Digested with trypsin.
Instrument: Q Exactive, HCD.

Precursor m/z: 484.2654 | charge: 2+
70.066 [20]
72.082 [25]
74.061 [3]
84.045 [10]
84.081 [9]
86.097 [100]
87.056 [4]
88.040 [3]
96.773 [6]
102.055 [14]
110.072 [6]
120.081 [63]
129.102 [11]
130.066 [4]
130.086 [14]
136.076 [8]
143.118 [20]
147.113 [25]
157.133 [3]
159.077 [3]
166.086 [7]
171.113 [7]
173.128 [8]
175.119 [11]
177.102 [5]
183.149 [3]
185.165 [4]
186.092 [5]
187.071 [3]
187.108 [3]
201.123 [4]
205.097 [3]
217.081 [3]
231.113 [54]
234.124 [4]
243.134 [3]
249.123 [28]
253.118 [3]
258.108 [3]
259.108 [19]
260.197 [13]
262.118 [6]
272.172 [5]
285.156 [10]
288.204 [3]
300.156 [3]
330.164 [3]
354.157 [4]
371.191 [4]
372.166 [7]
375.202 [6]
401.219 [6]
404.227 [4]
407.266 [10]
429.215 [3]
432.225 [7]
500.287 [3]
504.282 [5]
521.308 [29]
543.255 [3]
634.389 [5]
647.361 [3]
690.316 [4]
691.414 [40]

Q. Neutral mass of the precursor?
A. 966.516 Da, obtained as 2 × (m/z − 1.00728).

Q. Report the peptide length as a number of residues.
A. Number of residues: 8.

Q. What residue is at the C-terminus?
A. Lysine, written K.

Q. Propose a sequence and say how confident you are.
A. EFGLNFLK (0.99)

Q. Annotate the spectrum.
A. immonium E-H2O 84.05 | immonium K-NH3 84.08 | immonium L/I 86.10 | immonium N 87.06 | a1 102.06 | immonium F 120.08 | y1-H2O 129.10 | y1-NH3 130.09 | internal GL-CO 143.12 | y1 147.11 | internal GL 171.11 | internal FG-CO 177.10 | internal FG 205.10 | internal NF-CO 234.12 | a2 249.12 | b2-H2O 259.11 | y2 260.20 | internal NF 262.12 | internal GLN 285.16 | internal LNF 375.20 | y3 407.27 | b4-H2O 429.22 | internal FGLN 432.23 | y4-NH3 504.28 | y4 521.31 | b5-H2O 543.26 | y5 634.39 | y6 691.41

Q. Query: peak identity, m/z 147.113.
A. The identity of the m/z 147.113 peak is y1: the last residue (K), charge 1+.

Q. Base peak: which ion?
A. mz=86.097; ion=immonium L/I; description=the immonium ion of leucine or isoleucine